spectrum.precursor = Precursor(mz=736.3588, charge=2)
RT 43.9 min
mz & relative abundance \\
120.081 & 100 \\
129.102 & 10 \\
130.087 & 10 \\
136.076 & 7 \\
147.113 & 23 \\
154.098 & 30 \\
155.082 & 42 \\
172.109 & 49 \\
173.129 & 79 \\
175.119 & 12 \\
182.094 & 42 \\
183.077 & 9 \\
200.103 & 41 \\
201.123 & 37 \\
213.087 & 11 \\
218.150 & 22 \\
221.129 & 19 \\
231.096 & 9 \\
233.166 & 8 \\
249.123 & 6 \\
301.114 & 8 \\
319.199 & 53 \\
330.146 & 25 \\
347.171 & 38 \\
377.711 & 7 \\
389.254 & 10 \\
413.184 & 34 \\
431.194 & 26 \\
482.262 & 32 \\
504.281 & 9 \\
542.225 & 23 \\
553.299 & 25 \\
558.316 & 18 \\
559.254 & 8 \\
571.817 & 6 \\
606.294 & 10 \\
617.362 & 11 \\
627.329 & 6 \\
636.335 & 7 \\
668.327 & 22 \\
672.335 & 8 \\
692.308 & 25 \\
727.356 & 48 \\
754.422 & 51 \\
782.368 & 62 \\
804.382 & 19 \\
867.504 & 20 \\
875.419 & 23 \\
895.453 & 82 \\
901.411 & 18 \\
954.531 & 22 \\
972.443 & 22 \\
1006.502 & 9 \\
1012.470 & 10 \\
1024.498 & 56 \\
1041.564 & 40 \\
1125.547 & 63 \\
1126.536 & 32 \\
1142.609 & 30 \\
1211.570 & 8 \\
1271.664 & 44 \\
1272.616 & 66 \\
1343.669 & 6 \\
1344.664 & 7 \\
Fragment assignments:
147.11 y1 +K
218.15 y2 +A
319.20 y3 +T
482.26 y4 +Y
553.30 y5 +A
668.33 y6 +D
782.37 y7 +N
895.45 y8 +L
1024.50 y9 +E
1125.55 y10 +T
1272.62 y11 +F
672.34 y12(2+) +A
200.10 b2 +QA
347.17 b3 +F
804.38 b7
129.10 y1-H2O
130.09 y1-NH3
201.12 y2-NH3
182.09 b2-H2O
183.08 b2-NH3
330.15 b3-NH3
431.19 b4-NH3
559.25 b5-H2O
901.41 b8-H2O
972.44 b9-H2O
172.11 a2
727.36 precursor-H2O(2+)
213.09 internal TE-H2O
221.13 internal FT-CO
231.10 internal TE
249.12 internal FT
301.11 internal NDA
120.08 imm(F)
136.08 imm(Y)
Top candidate: QAFTELNDAYTAK (very high)
Formula: C65H98N16O23
Calculated monoisotopic mass: 1470.6991 Da
Precursor error: +2.7 ppm
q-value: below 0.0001
Protein match: Chitooligosaccharide deacetylase (BruAb1_0373, Q57F13)
Taxon: Brucella abortus
Measured neutral mass: 1470.703 Da
Residues whose order the peaks leave open: none
Further peaks fit a co-eluting peptide: SIETSSIHLDTIR/2 at m/z 736.39, with y1 175.12, y3 389.25, y4 504.28, y5 617.36, y6 754.42, y7 867.50, y9 1041.56, y11 1271.66

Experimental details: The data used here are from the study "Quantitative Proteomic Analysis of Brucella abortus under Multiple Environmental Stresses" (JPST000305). Sample origin: Brucella abortus. Conditions of this sample: strain: 104-M; material: cells. Protein digestion was performed with trypsin. Tandem mass spectra were obtained on Q Exactive.